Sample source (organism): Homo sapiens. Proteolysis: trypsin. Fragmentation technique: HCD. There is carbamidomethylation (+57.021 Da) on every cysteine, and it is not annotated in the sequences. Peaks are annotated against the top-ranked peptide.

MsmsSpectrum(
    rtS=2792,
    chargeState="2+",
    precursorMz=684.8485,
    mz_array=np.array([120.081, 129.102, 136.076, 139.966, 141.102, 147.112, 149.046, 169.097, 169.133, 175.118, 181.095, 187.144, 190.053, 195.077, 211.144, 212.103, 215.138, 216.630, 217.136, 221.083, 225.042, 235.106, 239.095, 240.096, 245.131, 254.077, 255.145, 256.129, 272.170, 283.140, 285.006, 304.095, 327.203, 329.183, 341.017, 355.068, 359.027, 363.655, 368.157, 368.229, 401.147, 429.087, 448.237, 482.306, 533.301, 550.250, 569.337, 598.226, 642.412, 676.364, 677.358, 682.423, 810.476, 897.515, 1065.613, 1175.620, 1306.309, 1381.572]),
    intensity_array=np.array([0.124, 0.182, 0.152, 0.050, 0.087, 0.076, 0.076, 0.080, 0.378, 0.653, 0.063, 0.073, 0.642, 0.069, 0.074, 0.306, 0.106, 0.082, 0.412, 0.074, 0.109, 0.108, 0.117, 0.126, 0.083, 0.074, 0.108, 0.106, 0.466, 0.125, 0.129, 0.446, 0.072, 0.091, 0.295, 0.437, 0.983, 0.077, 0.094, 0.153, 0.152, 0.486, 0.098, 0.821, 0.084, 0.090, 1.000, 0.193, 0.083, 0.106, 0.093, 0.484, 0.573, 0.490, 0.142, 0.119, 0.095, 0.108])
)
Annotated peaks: int(PA-CO) 141.102; int(PA) 169.097; y1 175.118; b1 190.053; int(PL) 211.144; int(NP) 212.103; b2-CH4SO 240.096; y2-NH3 255.145; int(PAS) 256.129; y2 272.170; int(NPA) 283.140; b2 304.095; int(SGAL) 329.183; y3-NH3 368.229; b3 401.147; y4 482.306; y11^2 533.301; y5 569.337; b6-H2O 598.226; y6 682.423; y8 810.476; y9 897.515
Leading candidate: [+42.0106]-M[+15.9949]NPASGALSPLPR [high]
PTMs: acetylation on the N-terminus and oxidation on M1 | Molecular formula: C58H97N17O19S | Calculated monoisotopic mass: 1367.6867 Da | Precursor mass error: -3.1 ppm | Bonds covered: 10 of 12 | Taxon: Homo sapiens | Observed mass: 1367.682 Da | Order taken from the database: G6-A7, P10-L11